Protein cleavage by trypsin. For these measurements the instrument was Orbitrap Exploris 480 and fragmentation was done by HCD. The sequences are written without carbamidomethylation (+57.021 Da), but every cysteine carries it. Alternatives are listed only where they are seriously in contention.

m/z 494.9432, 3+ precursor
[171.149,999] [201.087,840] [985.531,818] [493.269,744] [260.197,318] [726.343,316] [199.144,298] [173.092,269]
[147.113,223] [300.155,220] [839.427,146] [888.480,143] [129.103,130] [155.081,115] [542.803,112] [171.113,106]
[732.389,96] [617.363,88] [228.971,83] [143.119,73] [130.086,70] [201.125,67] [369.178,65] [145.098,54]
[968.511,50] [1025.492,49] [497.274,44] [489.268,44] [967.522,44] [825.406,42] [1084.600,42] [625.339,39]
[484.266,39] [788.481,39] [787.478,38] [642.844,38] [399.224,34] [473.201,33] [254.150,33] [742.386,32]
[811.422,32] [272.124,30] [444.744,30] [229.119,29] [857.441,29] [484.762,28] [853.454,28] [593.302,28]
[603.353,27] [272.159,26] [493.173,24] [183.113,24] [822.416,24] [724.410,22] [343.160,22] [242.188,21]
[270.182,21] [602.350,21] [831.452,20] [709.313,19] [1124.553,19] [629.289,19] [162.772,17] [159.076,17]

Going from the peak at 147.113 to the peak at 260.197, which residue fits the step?
Taking the difference yields 113.084, in agreement with leucine or isoleucine (L/I), residue mass 113.084.

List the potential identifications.
1. VVAEVPGVDKNDIK | 99%

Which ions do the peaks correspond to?
171.149	a2
201.087	internal AE
985.531	y9
493.269	y9++
260.197	y2
199.144	b2
173.092	internal AE-CO
147.113	y1
300.155	internal VAE
888.480	y8
129.103	y1-H2O
155.081	internal PG
542.803	y10++
171.113	internal VA
732.389	y6
617.363	y5
143.119	internal VA-CO
130.086	y1-NH3
201.125	internal EV-CO
369.178	internal PGVD
968.511	y9-NH3
497.274	internal PGVDK
489.268	y4
967.522	y9-H2O
1084.600	y10
484.266	y9-H2O++
642.844	y12++
399.224	b4
473.201	internal DKND
254.150	internal VPG
272.124	internal GVD
444.744	y8++
229.119	internal EV
343.160	internal NDI
242.188	a3
270.182	b3
831.452	y7

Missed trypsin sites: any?
The count is 1, after K10.

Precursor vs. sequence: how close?
The m/z should be 494.9436 in theory, so the error is -0.8 ppm.